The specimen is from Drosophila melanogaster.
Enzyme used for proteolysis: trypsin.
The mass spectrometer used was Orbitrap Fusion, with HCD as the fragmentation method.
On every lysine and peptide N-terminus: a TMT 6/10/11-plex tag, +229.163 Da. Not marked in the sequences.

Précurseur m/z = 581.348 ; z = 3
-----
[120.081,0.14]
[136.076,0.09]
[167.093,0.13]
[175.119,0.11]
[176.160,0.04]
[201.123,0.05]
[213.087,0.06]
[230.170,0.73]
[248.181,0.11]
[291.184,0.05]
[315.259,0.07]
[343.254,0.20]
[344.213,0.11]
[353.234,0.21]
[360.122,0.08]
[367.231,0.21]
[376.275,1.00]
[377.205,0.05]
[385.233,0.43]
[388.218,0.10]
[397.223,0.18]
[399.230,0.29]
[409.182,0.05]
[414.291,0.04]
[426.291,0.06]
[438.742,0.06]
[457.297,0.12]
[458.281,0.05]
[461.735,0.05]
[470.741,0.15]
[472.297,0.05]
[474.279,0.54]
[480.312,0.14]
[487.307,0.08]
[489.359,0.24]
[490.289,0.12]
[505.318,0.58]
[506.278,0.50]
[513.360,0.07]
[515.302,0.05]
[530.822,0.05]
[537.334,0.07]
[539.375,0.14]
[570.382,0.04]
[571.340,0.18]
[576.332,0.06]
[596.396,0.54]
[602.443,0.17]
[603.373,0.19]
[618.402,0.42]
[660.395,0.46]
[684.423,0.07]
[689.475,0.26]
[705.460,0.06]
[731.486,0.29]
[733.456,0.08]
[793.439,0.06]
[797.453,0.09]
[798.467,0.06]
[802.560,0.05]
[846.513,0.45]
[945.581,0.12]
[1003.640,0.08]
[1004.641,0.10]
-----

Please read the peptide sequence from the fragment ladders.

The neutral mass of the precursor (m/z 581.348, 3+) is 1741.022 Da.

Reading from the C-terminal end, the y series starts at water plus a proton (19.018):
y1 376.275: +357.257 = K(+229.16)
y2 505.318: +129.043 = E
y3 618.402: +113.084 = L/I
y4 731.486: +113.084 = L/I
y5 846.513: +115.027 = D
y6 945.581: +99.068 = V
Remaining mass between the last y ion and MH+: 796.45 = a gap, left open

b series, N-terminal end first, starting from the mass of a proton (1.007):
b1 377.205: +376.198 = M(+15.99) with the terminal +229.16
b2 490.289: +113.084 = L/I
b3 603.373: +113.084 = L/I
b4 660.395: +57.022 = G
b5 797.453: +137.058 = H

So the match is M(ox)LLGHVDLIEK, and its mass works out to 1741.021 Da. The steps do not tell L from I, so the letters chosen there are not shown by the ladders.

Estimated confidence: 0.99
Assignments: {"376.28": "y1", "230.17": "whole tag", "505.32": "y2", "596.40": "b4-CH4SO", "506.28": "b7++", "660.40": "b4", "846.51": "y5", "618.40": "y3", "731.49": "y4", "399.23": "b5++", "603.37": "b3", "539.38": "b3-CH4SO", "945.58": "y6", "490.29": "b2", "797.45": "b5", "733.46": "b5-CH4SO", "487.31": "y2-H2O", "426.29": "b2-CH4SO", "377.21": "b1", "409.18": "internal-GHVD"}